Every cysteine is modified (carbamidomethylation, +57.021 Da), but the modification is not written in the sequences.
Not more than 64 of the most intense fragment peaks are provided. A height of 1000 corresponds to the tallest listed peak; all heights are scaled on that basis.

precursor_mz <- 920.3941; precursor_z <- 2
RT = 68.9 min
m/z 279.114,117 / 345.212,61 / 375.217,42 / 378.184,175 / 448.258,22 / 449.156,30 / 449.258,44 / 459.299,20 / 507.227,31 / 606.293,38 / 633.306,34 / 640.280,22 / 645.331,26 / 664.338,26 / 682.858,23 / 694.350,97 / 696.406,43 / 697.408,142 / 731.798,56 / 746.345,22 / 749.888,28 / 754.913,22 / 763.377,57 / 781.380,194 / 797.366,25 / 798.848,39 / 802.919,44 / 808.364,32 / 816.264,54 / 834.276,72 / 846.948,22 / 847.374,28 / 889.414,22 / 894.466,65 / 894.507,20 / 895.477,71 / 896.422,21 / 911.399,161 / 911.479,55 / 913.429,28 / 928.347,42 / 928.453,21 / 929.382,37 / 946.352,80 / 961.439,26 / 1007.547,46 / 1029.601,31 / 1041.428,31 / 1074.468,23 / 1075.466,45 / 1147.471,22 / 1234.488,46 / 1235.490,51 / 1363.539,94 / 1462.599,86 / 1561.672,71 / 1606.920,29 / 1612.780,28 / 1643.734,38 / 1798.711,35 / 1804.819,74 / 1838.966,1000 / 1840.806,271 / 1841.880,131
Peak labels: 375.217: y3, 633.306: y5, 911.399: y7, 1074.468: y8, 1234.488: y9, 1363.539: y10, 1462.599: y11, 731.798: y11++, 1561.672: y12, 279.114: b2, 378.184: b3, 606.293: b5, 929.382: b7, 1235.490: y9 13C
Suggested sequence: FMVVECYDYEEIDK (near certain)
Mods: only the fixed ones | Error: -0.3 ppm | Matched intensity: 23% | Backbone bonds with an ion: 8 of 13 | Protein match: Amino acid transporter heavy chain SLC3A1 (slc3a1, A0A8C2L802) | Position in protein: 371-384 | Measured neutral mass: 1838.774 Da

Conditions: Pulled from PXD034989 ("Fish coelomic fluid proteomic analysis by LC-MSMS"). Peptides were generated by digestion with trypsin. The mass spectrometer used for acquisition was timsTOF Pro.